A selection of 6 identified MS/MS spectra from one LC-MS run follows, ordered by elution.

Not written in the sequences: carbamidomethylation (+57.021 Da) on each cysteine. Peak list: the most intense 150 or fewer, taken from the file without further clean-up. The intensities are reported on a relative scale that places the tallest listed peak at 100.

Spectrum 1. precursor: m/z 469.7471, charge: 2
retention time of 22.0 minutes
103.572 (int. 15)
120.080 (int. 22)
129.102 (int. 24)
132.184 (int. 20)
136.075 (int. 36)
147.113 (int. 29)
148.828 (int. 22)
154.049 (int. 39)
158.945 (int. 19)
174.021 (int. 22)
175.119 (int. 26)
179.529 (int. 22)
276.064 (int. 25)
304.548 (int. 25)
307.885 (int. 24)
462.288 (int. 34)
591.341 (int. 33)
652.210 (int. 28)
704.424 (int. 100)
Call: SM(ox)LETTLK
Estimated confidence: confident
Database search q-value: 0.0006
Observed mass: 937.480 Da
Stretches of unproven order: S1-M2, T5-L7
Fragment annotation: 129.102 y1-H2O, 147.113 y1, 462.288 y4, 591.341 y5, 704.424 y6

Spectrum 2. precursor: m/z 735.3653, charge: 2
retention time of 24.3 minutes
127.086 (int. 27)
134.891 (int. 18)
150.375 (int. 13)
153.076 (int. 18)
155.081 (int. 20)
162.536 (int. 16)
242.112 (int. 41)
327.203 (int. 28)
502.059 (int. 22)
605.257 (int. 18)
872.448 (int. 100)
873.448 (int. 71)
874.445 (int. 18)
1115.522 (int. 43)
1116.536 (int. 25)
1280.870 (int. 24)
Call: GPSINEPANLNSEK
Estimated confidence: fairly confident
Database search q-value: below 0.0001
Observed mass: 1468.716 Da
Stretches of unproven order: G1-P2, N5-E6, P7-K14
Fragment annotation: 127.086 a2, 155.081 b2, 242.112 b3, 872.448 y8, 873.448 y8 13C, 874.445 y8 13C2, 1115.522 y10

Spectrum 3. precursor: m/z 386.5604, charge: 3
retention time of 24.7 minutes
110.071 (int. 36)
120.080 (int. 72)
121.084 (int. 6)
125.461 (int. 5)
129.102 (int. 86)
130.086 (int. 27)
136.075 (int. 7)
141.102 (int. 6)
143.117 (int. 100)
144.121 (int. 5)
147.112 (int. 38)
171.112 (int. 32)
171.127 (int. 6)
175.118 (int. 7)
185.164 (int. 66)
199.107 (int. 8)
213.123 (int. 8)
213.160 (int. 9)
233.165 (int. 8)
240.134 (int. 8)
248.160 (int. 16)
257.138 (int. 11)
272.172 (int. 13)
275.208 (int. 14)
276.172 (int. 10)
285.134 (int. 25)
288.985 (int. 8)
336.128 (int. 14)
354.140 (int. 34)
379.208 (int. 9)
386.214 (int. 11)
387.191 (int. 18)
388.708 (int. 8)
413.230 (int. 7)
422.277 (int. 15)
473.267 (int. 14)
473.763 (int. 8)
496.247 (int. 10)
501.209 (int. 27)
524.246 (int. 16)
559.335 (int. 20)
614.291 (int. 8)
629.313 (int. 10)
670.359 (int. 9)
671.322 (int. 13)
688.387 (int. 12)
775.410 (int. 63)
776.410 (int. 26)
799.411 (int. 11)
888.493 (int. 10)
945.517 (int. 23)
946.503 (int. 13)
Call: VLGLSEHFKK
Estimated confidence: confident
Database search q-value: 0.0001
Observed mass: 1156.659 Da
Stretches of unproven order: V1-L2
Fragment annotation: 110.071 imm. H, 120.080 imm. F, 121.084 imm. F 13C, 129.102 y1-H2O, 130.086 y1-NH3, 143.117 internal LG-CO, 144.121 internal LG-CO 13C, 147.112 y1, 171.112 internal LG, 185.164 a2, 213.160 b2, 257.138 internal HF-CO, 275.208 y2, 276.172 internal FK, 285.134 internal HF, 336.128 internal SEH-H2O, 354.140 internal SEH, 379.208 y6-H2O++, 413.230 internal HFK, 422.277 y3, 473.267 y8++, 501.209 internal SEHF, 559.335 y4, 688.387 y5, 775.410 y6, 776.410 y6 13C, 888.493 y7, 945.517 y8

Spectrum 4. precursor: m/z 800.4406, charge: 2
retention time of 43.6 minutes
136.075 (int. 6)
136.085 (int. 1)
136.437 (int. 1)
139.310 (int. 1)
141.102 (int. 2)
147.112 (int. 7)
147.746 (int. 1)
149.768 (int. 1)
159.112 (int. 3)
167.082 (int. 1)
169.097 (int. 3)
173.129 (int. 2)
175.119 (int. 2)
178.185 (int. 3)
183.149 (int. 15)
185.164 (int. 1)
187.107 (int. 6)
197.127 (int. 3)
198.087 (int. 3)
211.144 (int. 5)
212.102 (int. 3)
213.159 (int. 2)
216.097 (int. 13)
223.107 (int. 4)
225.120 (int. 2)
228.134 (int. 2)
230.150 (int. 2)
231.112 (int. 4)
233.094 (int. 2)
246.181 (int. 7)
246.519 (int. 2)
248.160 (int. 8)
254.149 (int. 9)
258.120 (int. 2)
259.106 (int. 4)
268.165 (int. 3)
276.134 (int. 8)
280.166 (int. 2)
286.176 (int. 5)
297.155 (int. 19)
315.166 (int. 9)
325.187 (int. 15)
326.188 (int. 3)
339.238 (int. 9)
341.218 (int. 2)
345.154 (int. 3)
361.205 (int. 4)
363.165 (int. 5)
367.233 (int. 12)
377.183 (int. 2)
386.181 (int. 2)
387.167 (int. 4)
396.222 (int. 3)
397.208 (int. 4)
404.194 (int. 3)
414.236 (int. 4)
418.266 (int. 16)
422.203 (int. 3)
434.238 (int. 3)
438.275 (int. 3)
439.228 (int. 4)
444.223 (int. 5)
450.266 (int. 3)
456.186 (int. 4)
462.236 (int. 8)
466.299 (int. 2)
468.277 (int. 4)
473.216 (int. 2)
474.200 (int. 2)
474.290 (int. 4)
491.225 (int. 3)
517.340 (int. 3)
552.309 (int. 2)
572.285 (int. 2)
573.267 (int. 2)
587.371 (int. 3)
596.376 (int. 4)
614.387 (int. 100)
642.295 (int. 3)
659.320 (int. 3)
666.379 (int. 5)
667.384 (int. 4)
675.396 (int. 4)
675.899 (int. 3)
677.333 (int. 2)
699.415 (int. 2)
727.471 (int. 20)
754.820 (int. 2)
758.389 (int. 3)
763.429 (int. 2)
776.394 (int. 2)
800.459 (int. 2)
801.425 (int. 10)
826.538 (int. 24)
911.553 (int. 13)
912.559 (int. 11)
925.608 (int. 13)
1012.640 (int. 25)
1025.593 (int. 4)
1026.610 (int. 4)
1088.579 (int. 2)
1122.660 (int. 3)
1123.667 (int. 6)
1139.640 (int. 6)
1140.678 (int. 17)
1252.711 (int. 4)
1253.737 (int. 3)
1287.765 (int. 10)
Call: YSPINNPNLILDVK
Estimated confidence: fairly confident
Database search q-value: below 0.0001
Observed mass: 1598.867 Da
Stretches of unproven order: Y1-S2, P7-L9
Fragment annotation: 136.075 imm. Y, 147.112 y1, 223.107 a2, 233.094 b2-H2O, 246.181 y2, 361.205 y3, 474.290 y4, 587.371 y5, 666.379 y12-H2O++, 675.396 y12++, 675.899 y12++ 13C, 911.553 y8, 912.559 y8 13C, 1025.593 y9, 1139.640 y10, 1252.711 y11

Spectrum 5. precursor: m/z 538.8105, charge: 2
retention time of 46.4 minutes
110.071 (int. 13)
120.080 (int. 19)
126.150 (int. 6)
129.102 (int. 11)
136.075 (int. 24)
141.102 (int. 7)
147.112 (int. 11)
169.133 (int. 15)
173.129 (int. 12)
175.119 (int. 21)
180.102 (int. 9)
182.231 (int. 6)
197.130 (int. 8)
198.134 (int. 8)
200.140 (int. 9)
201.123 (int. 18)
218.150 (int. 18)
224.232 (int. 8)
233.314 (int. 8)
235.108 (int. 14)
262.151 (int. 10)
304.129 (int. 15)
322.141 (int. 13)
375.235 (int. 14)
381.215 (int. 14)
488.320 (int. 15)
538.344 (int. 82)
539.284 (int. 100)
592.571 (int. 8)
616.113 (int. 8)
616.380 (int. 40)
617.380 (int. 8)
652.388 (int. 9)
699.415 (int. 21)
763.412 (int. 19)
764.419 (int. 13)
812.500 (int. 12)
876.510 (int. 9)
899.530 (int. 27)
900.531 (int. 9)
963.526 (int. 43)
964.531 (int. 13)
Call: ISLM(ox)QLLSR
Estimated confidence: confident
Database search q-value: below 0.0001
Observed mass: 1075.606 Da
Stretches of unproven order: none
Fragment annotation: 173.129 a2, 175.119 y1, 201.123 b2, 262.151 y2, 375.235 y3, 488.320 y4, 616.380 y5, 617.380 y5 13C, 699.415 y6-CH4SO, 763.412 y6, 764.419 y6 13C, 812.500 y7-CH4SO, 899.530 y8-CH4SO, 900.531 y8-CH4SO 13C, 963.526 y8, 964.531 y8 13C

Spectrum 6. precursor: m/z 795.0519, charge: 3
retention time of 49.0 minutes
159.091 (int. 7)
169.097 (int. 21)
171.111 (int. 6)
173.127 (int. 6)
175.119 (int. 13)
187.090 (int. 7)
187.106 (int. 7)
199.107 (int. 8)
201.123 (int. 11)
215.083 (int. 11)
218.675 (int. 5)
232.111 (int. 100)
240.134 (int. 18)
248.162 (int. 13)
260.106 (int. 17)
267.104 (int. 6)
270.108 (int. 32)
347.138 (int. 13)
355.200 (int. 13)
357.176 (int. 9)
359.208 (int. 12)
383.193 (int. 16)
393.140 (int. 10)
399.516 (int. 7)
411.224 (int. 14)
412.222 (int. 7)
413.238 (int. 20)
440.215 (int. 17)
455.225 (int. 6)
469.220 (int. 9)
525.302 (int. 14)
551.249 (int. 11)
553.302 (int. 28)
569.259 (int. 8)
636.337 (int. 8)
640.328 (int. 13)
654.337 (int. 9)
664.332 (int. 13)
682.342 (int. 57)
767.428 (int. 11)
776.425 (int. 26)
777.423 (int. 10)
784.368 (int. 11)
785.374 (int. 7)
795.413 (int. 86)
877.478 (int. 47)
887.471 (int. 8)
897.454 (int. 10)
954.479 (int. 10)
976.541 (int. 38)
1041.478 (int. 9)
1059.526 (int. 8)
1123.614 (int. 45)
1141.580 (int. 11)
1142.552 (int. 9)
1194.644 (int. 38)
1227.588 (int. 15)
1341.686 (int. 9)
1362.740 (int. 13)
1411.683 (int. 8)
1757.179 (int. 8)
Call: CVSLDPYHALSWSNLSAAYTK
Estimated confidence: fairly confident
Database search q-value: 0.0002
Observed mass: 2382.134 Da
Stretches of unproven order: C1-V2, L4-L10, S11-W12, S13-L15, T20-K21
Fragment annotation: 159.091 imm. W, 232.111 a2, 248.162 y2, 260.106 b2, 347.138 b3, 411.224 y3, 469.220 internal PYHA, 553.302 y5, 640.328 y6, 954.479 y9, 1227.588 y11

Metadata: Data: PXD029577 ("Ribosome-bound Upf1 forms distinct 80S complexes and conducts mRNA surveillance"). The sample was sourced from Saccharomyces cerevisiae. The study asks when and how the nonsense-mediated mRNA decay factors Upf1, Upf2 and Upf3 associate with ribosomes in yeast. FLAG-tagged wild-type and mutant Upf proteins were immunopurified with their bound ribosomes, and the input and immunopurified ribosome fractions were analysed by mass spectrometry. Biological triplicates of each strain were measured in technical triplicate. The sample: method: Orbitrap Fusion Lumos, C-terminal FLAG tag dataset. The proteins underwent trypsin digestion.